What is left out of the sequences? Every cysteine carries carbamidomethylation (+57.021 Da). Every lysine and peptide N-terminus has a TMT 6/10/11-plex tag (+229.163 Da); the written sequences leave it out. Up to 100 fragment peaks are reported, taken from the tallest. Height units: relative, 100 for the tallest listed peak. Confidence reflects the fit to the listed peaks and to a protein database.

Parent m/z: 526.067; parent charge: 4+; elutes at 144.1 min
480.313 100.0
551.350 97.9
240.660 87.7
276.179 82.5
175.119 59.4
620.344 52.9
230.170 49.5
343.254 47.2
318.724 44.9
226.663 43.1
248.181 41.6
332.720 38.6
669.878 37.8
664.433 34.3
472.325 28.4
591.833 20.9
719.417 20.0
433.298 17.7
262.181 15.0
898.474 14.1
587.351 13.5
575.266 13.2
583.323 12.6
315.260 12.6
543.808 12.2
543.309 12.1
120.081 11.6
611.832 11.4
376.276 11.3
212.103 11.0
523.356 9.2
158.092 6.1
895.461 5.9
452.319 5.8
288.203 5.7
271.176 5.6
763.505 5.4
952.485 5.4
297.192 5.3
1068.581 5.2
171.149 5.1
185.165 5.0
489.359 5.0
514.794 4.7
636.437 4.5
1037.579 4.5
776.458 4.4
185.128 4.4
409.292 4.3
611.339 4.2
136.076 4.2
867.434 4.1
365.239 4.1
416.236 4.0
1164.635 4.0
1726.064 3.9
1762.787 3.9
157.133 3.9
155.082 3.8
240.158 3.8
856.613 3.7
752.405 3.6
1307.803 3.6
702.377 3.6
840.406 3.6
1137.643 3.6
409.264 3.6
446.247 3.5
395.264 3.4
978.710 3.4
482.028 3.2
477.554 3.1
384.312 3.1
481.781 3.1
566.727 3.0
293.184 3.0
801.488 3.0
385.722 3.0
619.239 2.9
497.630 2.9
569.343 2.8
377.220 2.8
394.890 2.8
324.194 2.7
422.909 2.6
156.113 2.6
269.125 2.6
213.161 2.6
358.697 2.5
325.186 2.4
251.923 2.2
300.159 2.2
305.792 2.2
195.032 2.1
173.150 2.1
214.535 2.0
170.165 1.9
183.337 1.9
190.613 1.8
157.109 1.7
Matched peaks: int(GP) = 155.08, y1-H2O = 157.11, int(AL-CO) = 157.13, y1-NH3 = 158.09, y1 = 175.12, int(AL) = 185.13, int(LV-CO) = 185.17, int(GPG) = 212.10, int(LV) = 213.16, intact tag = 230.17, b2++ = 240.66, y2-NH3 = 271.18, b3++ = 276.18, y2 = 288.20, a1 = 315.26, int(GPGL) = 325.19, b4++ = 332.72, b1 = 343.25, y11+++ = 394.89, a2 = 452.32, y4 = 472.33, b2 = 480.31, y9++ = 514.79, a3 = 523.36, y10++ = 543.31, y10++ 13C = 543.81, b3 = 551.35, y5-H2O = 569.34, y11-NH3++ = 583.32, y5 = 587.35, y11++ = 591.83, y12-H2O++ = 611.34, y12-NH3++ = 611.83, y12++ = 620.34, a4 = 636.44, b4 = 664.43, y13++ = 669.88, y6 = 702.38, y14++ = 719.42, b5 = 763.51, y8-NH3 = 898.47, y10-NH3 = 1068.58
Sequence: LHALVVGPGLGRDDALLR
Match probability: 99%
Mods: only the fixed ones
Share of listed intensity explained: 72%
Bonds covered: 14 of 17
Species: Homo sapiens
Measured neutral mass: 2100.239 Da
Residues whose order the peaks leave open: L10-R12, A15-L16

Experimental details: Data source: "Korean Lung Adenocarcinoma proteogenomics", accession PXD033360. The sample under study is from Homo sapiens. Sample details: material: lung tissue; clinical group: never-smoker lung adenocarcinoma without EGFR or ALK alteration; extract: tryptic peptides, high-pH reversed-phase fraction, global proteome; fraction: 23. The sample was digested using trypsin. MS instrument: Q Exactive | fragmentation: HCD.